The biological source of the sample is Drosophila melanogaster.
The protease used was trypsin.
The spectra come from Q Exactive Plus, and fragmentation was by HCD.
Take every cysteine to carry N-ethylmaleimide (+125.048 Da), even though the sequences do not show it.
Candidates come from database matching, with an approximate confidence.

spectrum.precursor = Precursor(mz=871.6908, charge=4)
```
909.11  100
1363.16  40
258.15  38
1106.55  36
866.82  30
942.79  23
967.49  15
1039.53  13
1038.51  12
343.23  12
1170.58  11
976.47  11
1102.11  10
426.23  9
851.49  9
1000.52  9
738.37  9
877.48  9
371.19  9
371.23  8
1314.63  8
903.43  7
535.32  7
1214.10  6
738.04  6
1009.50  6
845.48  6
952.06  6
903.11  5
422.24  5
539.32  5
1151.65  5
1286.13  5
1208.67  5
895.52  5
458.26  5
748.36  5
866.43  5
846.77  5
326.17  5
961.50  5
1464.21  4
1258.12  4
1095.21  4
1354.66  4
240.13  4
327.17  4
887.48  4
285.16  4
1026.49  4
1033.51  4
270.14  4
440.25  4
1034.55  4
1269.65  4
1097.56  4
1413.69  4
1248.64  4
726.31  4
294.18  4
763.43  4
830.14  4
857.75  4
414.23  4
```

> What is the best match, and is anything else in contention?
SLGLSVTTPGGSSGAPDSGRHNSLEEINLDQFLK [0.99]

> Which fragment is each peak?
* 535.32 = y4
* 763.43 = y6
* 877.48 = y7
* 1248.64 = y10
* 1000.52 = y17^2
* 1106.55 = y19^2
* 738.04 = y19^3
* 1170.58 = y21^2
* 1214.10 = y22^2
* 1286.13 = y24^2
* 857.75 = y24^3
* 1314.63 = y25^2
* 1363.16 = y26^2
* 909.11 = y26^3
* 1413.69 = y27^2
* 942.79 = y27^3
* 1464.21 = y28^2
* 976.47 = y28^3
* 1009.50 = y29^3
* 1038.51 = y30^3
* 1095.21 = y32^3
* 258.15 = b3
* 371.23 = b4
* 458.26 = b5
* 1026.49 = b31^3
* 1097.56 = y19-18^2
* 1354.66 = y26-17^2
* 240.13 = b3-18
* 440.25 = b5-18
* 539.32 = b6-18
* 343.23 = a4
* 738.37 = y19^3 iso1

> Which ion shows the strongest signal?
m/z 909.11 is identified as y26^3, representing the last 26 residues (PGGSSGAPDSGRHNSLEEINLDQFLK), charge 3+.

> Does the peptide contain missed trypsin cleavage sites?
The missed-cleavage count is 1, with no cut after R20.

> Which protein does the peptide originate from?
Probable phosphorylase b kinase regulatory subunit beta (CG8475, Q9VLS1), residues 7 to 40; it is shared, with other genes numbering 1.

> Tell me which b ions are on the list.
b3, b4, b5 and b31.